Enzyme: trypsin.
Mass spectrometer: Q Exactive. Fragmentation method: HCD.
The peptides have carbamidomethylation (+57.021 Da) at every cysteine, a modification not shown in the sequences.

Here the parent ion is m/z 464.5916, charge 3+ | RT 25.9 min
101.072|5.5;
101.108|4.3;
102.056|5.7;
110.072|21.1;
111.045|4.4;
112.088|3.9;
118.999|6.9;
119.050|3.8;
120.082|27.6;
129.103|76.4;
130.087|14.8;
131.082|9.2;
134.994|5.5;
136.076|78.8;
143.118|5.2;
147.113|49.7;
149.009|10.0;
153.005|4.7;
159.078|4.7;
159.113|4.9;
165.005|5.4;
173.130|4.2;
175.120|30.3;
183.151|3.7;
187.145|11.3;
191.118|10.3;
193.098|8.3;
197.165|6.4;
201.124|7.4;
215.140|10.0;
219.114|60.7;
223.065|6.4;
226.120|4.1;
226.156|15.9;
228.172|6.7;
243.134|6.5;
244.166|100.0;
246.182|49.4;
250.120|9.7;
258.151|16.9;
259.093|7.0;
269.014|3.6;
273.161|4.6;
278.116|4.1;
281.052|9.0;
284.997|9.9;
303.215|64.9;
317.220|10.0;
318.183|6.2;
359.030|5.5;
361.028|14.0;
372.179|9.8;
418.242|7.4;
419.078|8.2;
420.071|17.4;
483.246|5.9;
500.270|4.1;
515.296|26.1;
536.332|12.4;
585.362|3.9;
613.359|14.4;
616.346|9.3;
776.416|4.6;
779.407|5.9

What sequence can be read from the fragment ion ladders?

The precursor at m/z 464.5916, charge 3+, has a neutral mass of 1390.753 Da.

y ladder as read from the C-terminus, with water plus a proton (19.018) as the base:
y1 175.120: +156.102 = R
y2 303.215: +128.095 = K
y3 418.242: +115.027 = D
y4 515.296: +97.054 = P
y5 616.346: +101.050 = T
y6 779.407: +163.061 = Y
Subtracting the last y ion from MH+: 612.35 = residues not identified by this step

b series read N-terminus first; origin at a proton (1.007):
b? 500.270: +499.263 = residues not identified by this step
b? 613.359: +113.089 = L/I
b? 776.416: +163.057 = Y

Together the steps give [gap 499.263]LYTPDKR, with each open stretch written as its mass. L is written for L/I.

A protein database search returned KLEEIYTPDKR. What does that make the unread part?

499.263: KLEE, 499.264 by calculation
Calculated mass 1390.746 Da; observed 1390.753 Da.

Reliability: confident, 99%
Identified fragments: y1 175.120; y2 303.215; y3 418.242; y4 515.296; y4++ 258.151; y5 616.346; y6 779.407; b4 500.270; b5 613.359; b6 776.416; b4-NH3 483.246; a1 101.108; a5 585.362; int LEE 372.179; imm E 102.056; imm R-NH3 112.088; imm Y 136.076